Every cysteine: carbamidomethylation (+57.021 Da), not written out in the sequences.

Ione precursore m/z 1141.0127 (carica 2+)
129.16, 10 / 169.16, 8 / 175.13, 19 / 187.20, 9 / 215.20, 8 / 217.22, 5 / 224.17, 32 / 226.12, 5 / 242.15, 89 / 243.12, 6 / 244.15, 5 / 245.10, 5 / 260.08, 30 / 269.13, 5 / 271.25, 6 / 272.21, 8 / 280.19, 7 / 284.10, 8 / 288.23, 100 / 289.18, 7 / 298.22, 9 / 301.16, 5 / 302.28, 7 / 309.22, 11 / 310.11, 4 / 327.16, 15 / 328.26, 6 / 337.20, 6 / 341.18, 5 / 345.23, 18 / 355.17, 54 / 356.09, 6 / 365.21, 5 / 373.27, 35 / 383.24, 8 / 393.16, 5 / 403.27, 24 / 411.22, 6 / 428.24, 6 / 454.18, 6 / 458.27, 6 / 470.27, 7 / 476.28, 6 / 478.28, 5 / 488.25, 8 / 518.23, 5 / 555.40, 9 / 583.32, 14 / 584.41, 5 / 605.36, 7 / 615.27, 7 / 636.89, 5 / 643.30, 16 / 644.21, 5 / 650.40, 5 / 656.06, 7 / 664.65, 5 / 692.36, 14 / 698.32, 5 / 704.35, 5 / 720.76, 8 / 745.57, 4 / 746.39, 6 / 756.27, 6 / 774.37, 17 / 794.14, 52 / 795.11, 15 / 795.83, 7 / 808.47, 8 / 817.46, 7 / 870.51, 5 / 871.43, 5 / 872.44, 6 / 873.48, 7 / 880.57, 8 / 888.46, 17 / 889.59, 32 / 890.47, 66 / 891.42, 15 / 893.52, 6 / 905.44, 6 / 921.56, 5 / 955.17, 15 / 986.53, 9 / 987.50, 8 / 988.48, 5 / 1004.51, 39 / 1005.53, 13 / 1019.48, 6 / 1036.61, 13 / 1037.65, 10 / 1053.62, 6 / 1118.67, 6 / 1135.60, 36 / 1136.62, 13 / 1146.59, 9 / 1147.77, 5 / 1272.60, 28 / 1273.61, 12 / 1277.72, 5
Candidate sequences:
  ASTIMPSSSFHMNPTSSDDLR (very strong)
Modified residues: none
Chemical formula: C94H149N27O35S2
Calculated mass: 2280.0151 Da
Mass error: -1.9 ppm
Explained intensity: 57%
Order taken from the database: A1-T3, P6-F10, P14-T15
Fragment annotation: 288.23 y2 | 242.15 b3-H2O | 890.47 y8 | 355.17 b4-H2O | 1004.51 y9 | 1135.60 y10 | 373.27 b4 | 889.59 y16 2+ | 260.08 b3 | 1272.60 y11 | 403.27 y3 | 175.13 y1 | 345.23 a4 | 955.17 y17 2+ | 891.42 y8 isotope | 692.36 y6 | 583.32 b6-H2O | 1136.62 y10 isotope | 1005.53 y9 isotope | 1273.61 y11 isotope | 1146.59 b11 | 986.53 y9-H2O | 880.57 y16-H2O 2+ | 605.36 y5 | 271.25 y2-NH3 | 356.09 b4-H2O isotope | 872.44 y8-H2O | 476.28 a5 | 584.41 b6-H2O isotope | 1147.77 b11 isotope | 518.23 y4 | 636.89 y11 2+ | 1277.72 b12

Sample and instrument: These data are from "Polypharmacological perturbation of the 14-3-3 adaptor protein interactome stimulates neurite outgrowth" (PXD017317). Species sampled: Rattus norvegicus. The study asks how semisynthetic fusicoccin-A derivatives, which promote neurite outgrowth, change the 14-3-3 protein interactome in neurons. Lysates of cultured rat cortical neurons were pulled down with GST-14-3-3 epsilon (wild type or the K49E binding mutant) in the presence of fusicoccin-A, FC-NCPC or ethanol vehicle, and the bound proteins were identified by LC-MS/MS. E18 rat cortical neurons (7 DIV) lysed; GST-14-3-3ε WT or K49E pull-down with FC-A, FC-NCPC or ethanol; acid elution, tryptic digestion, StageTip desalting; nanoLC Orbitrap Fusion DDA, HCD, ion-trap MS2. Experimental condition: material: cortical neuron lysate; time: 7 days in vitro; extract: GST-14-3-3 epsilon pull-down. Cleaved with trypsin. Note that the instrument was Orbitrap Fusion. MS2 resolution: low (0.5 m/z tolerance).